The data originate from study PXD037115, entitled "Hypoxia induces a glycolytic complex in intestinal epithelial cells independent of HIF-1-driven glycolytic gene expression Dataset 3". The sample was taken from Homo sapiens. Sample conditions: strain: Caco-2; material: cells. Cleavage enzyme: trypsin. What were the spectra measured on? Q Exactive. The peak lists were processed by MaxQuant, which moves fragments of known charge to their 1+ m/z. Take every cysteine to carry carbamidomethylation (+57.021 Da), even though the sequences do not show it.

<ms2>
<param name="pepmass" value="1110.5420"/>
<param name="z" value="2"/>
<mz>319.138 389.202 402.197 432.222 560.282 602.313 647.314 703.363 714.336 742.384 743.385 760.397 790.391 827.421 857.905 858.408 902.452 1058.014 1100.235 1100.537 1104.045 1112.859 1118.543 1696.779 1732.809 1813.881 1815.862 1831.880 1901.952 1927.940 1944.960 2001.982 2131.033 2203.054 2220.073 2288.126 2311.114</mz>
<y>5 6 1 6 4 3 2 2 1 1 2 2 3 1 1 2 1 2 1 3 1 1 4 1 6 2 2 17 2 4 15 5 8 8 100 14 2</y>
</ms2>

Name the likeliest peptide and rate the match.
NGFIQSLKDDPSQSTNVLGEA (99%)

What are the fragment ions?
b3 = 319.138; y4 = 389.202; internal-STNV = 402.197; b4 = 432.222; b5 = 560.282; y6 = 602.313; b6 = 647.314; y7 = 703.363; b7-H2O = 742.384; b7 = 760.397; y8 = 790.391; b16-H2O 2+ = 857.905; b16-H2O 2+ 13C = 858.408; b10-H2O = 1100.537; b10 = 1118.543; b16 = 1732.809; b17-H2O = 1813.881; b17 = 1831.880; y18 = 1901.952; b18-NH3 = 1927.940; b18 = 1944.960; b19 = 2001.982; b20 = 2131.033; parent = 2220.073

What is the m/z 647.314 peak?
Ion: b6. m/z: 647.314. Corresponds to the first 6 residues (NGFIQS), charge 1+.

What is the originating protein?
Immunoglobulin G-binding protein A (spa, P38507, Staphylococcus aureus), residues 123 to 143.

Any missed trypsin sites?
Missed sites: 1, after K8.